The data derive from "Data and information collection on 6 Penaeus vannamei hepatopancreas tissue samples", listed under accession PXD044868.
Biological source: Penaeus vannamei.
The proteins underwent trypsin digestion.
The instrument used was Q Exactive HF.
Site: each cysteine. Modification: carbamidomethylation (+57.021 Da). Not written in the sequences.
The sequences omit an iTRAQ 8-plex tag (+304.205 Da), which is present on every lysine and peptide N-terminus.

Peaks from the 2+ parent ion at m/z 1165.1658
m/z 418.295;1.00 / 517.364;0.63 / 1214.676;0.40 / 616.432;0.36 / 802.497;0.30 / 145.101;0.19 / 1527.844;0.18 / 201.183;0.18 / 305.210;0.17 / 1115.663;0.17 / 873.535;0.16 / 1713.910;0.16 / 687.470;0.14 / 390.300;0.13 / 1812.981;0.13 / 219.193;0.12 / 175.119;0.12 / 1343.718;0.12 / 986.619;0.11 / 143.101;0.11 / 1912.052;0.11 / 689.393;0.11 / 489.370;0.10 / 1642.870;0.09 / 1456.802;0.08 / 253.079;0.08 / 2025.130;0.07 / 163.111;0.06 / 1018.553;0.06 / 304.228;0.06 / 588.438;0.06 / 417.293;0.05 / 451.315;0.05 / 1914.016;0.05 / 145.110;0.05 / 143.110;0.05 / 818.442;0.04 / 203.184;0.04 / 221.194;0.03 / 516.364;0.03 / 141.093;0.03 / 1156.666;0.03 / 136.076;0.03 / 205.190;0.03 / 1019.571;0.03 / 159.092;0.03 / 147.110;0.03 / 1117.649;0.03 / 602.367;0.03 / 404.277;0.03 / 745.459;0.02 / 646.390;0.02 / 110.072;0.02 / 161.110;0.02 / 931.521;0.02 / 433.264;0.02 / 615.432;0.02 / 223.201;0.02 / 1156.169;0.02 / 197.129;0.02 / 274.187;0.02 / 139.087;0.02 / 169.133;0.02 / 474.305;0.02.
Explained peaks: 175.12 y1 | 274.19 y2 | 474.31 y4 | 602.37 y6 | 689.39 y7 | 818.44 y8 | 931.52 y9 | 1018.55 y10 | 1214.68 y12 | 1343.72 y13 | 1456.80 y14 | 1527.84 y15 | 1642.87 y16 | 1713.91 y17 | 1812.98 y18 | 1912.05 y19 | 418.30 b1 | 517.36 b2 | 616.43 b3 | 687.47 b4 | 802.50 b5 | 873.54 b6 | 986.62 b7 | 1115.66 b8 | 390.30 a1 | 489.37 a2 | 588.44 a3 | 1156.17 precursor-H2O++ | 1156.67 precursor-NH3++ | 169.13 int. PV-CO | 197.13 int. PV | 305.21 cleaved tag
Leading candidate: LVVADALEPVSIESGATVVR
Chance of being right: 99%
Modified residues: only the fixed ones; Formula: C96[13C]7H177N26[15N]O33; Calculated monoisotopic mass: 2328.3207 Da; Mass error: -1.6 ppm; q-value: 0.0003; Species: Penaeus vannamei; Precursor neutral mass: 2328.317 Da; Residues the ladder does not order: P9-V10, G15-A16, T17-V18